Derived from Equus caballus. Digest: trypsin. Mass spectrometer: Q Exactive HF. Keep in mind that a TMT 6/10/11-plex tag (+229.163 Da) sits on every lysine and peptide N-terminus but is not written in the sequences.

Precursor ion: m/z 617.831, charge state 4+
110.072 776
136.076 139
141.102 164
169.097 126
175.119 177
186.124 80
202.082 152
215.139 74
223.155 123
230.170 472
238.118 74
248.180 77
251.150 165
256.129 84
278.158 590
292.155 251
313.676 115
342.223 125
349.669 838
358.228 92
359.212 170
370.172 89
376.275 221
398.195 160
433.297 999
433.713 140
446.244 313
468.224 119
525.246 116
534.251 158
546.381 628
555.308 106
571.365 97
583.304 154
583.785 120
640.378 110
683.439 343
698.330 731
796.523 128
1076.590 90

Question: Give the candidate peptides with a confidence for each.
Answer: ESHDPASNVYTLELHIGK - 99%

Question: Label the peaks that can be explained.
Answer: 433.297 -> y2, 349.669 -> b4^2, 110.072 -> Imm-H, 698.330 -> b4, 546.381 -> y3, 230.170 -> whole tag, 683.439 -> y4, 446.244 -> b2, 292.155 -> b3^2, 376.275 -> y1, 359.212 -> b1, 251.150 -> internal-LH, 141.102 -> internal-PA-CO, 398.195 -> b5^2, 534.251 -> b8^2, 583.304 -> b3, 202.082 -> internal-SN, 433.713 -> b6^2, 136.076 -> Imm-Y, 796.523 -> y5, 169.097 -> internal-PA, 342.223 -> y4^2, 223.155 -> internal-LH-CO, 583.785 -> b9^2, 468.224 -> b7-H2O^2, 525.246 -> b8-H2O^2, 555.308 -> a3, 370.172 -> internal-PASN, 256.129 -> internal-PAS, 238.118 -> internal-PAS-H2O, 215.139 -> internal-TL

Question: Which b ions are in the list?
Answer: b1, b2, b3, b4, b5, b6, b8 and b9.

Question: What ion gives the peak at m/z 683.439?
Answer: m/z 683.439 is labelled y4, which refers to the last 4 residues (HIGK), charge 1+.

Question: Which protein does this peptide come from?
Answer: Myosin-binding protein C, fast-type (MYBPC2, A0A3Q2KR66), residues 177 to 194.

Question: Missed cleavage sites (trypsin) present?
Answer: No site was missed.